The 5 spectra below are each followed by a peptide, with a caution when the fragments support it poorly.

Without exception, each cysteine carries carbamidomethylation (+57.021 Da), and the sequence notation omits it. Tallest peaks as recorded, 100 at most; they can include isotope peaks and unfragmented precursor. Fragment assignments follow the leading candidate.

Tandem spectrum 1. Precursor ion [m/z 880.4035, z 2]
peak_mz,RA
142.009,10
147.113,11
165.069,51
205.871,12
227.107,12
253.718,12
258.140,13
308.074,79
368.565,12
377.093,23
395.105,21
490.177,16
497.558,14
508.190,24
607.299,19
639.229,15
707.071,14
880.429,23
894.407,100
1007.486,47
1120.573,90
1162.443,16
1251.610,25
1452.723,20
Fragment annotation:
mz,ion
147.113,y1
308.074,b2
377.093,b3-H2O
395.105,b3
490.177,b4-H2O
508.190,b4
607.299,y5
639.229,b5
894.407,y8
1007.486,y9
1120.573,y10
1251.610,y11
Candidate: M[+15.9949]CSLMLISAETTEEK with an M+1 precursor (high)

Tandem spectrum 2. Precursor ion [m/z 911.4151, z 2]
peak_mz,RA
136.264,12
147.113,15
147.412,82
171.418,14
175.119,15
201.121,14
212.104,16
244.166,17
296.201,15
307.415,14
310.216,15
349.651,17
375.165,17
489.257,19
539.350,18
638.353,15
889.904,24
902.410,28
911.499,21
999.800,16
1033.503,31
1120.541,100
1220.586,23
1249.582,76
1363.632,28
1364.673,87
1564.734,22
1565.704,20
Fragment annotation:
mz,ion
175.119,y1
902.410,p-H2O 2+
1033.503,y8
1120.541,y9
1249.582,y10
1564.734,y13
Candidate: QESDIESGWWCAVVR (high)

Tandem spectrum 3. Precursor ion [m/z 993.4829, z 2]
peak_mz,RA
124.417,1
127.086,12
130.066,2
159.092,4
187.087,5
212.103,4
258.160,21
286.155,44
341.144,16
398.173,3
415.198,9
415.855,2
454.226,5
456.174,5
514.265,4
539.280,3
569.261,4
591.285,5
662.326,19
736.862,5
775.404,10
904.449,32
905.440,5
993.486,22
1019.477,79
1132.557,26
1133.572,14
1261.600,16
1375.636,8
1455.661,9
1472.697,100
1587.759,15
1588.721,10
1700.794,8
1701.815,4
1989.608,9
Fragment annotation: -
Candidate: unassigned

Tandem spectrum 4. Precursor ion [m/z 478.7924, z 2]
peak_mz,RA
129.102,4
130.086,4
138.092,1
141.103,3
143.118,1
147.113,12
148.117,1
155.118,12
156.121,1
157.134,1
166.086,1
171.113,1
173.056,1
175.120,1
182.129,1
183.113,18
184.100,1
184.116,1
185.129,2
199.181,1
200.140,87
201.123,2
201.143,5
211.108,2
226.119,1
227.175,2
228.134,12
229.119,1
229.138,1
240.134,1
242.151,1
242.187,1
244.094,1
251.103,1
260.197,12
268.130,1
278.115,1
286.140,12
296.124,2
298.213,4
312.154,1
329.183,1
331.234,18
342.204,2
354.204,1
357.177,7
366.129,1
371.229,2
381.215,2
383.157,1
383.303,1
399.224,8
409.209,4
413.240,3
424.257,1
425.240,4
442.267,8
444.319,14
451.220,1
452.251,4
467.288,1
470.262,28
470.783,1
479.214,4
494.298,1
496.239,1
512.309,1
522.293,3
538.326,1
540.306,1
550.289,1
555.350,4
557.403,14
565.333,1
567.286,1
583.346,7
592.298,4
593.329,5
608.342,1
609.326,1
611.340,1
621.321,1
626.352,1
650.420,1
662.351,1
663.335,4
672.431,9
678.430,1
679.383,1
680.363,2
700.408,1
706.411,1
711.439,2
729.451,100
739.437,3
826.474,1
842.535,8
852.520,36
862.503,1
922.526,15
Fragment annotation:
mz,ion
129.102,y1-H2O
130.086,y1-NH3
143.118,int LG-CO
147.113,y1
148.117,y1 isotope
157.134,int LA-CO
171.113,int LG
173.056,int GD
185.129,int LA
199.181,int LL-CO
200.140,a2
201.123,int DL-CO
201.143,a2 isotope
211.108,b2-NH3
227.175,int LL
228.134,b2
229.119,int DL
229.138,b2 isotope
242.187,y2-H2O
260.197,y2
268.130,b3-NH3
286.140,int LGD
298.213,int LLA
331.234,y3
342.204,int DLL
383.157,b4-NH3
399.224,int LGDL
413.240,int DLLA
444.319,y4
496.239,b5-NH3
557.403,y5
608.342,b6-H2O
609.326,b6-NH3
626.352,b6
672.431,y6
679.383,b7-H2O
680.363,b7-NH3
711.439,y7-H2O
729.451,y7
842.535,y8
Candidate: NLGDLLAIK (very high)

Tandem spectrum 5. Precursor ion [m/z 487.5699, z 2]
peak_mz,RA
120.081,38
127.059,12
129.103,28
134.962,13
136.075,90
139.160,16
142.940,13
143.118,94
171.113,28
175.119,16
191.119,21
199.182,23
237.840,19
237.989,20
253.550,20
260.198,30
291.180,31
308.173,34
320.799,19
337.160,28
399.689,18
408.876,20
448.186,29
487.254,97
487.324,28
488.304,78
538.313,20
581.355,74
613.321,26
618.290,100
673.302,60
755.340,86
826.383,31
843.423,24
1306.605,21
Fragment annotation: -
Candidate: no confident match

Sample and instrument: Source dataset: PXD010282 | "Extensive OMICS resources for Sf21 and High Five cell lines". The study's record names Spodoptera frugiperda and Trichoplusia ni. enzyme=trypsin. Fragment peaks have been charge-reduced to 1+ wherever their charge could be determined.